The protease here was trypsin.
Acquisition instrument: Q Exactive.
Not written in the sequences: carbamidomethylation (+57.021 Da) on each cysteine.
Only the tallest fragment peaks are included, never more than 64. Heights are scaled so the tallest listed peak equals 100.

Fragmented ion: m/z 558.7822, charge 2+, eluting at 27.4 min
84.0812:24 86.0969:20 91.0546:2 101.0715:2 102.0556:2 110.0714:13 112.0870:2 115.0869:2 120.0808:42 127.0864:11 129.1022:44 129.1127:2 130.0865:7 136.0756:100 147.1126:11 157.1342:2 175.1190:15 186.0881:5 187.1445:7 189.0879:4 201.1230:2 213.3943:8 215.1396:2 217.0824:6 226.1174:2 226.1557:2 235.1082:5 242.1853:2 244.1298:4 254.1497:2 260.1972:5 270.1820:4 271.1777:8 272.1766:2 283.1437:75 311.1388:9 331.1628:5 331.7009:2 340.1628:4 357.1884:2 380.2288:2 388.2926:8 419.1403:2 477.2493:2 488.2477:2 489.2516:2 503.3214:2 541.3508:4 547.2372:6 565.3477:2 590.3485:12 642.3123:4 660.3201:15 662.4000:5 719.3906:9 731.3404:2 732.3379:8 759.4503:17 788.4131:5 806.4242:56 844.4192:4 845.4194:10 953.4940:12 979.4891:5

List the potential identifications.
- YFSESDKLK 99%

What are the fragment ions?
84.0812 imm. K-NH3
86.0969 imm. L/I
102.0556 imm. E
120.0808 imm. F
129.1022 y(1)-H2O
130.0865 y(1)-NH3
136.0756 imm. Y
147.1126 y(1)
189.0879 internal-SE-CO
217.0824 internal-SE
235.1082 internal-FS
242.1853 y(2)-H2O
244.1298 internal-DK
260.1972 y(2)
283.1437 a(2)
311.1388 b(2)
331.1628 internal-SDK
388.2926 y(3)
419.1403 internal-SESD
477.2493 y(8)^2
503.3214 y(4)
590.3485 y(5)
719.3906 y(6)
788.4131 y(7)-H2O
806.4242 y(7)
953.4940 y(8)

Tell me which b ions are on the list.
b2.